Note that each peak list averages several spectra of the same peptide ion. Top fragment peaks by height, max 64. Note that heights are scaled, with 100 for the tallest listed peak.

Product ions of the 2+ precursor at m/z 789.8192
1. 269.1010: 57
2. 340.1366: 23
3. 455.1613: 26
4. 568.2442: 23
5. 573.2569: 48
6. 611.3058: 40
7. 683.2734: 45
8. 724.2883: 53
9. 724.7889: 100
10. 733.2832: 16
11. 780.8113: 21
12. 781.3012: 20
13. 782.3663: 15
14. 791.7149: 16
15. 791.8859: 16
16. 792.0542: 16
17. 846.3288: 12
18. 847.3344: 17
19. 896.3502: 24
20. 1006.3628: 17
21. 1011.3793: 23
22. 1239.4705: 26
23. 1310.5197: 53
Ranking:
#1 MHADLDYC(cam)PDADR - 0.99
Mods: carbamidomethylation on C8
Formula: C64H95N19O24S2
Calculated monoisotopic mass: 1577.6239 Da
Share of listed intensity explained: 69%
Bonds covered: 8 of 12
Order not shown by the fragments: P9-R13
Peak identities:
1. 269.1010: 57 <b2>
2. 340.1366: 23 <b3>
3. 455.1613: 26 <b4>
4. 568.2442: 23 <b5>
5. 573.2569: 48 <y5>
6. 611.3058: 40 <n/a>
7. 683.2734: 45 <b6>
8. 724.2883: 53 <y12^2>
9. 724.7889: 100 <n/a>
10. 733.2832: 16 <y6>
11. 780.8113: 21 <p-H2O^2>
12. 781.3012: 20 <p-NH3^2>
13. 782.3663: 15 <n/a>
14. 791.7149: 16 <n/a>
15. 791.8859: 16 <n/a>
16. 792.0542: 16 <n/a>
17. 846.3288: 12 <b7>
18. 847.3344: 17 <n/a>
19. 896.3502: 24 <y7>
20. 1006.3628: 17 <b8>
21. 1011.3793: 23 <y8>
22. 1239.4705: 26 <y10>
23. 1310.5197: 53 <y11>

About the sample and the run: Species sampled: Zea mays. The fragments were produced by CID.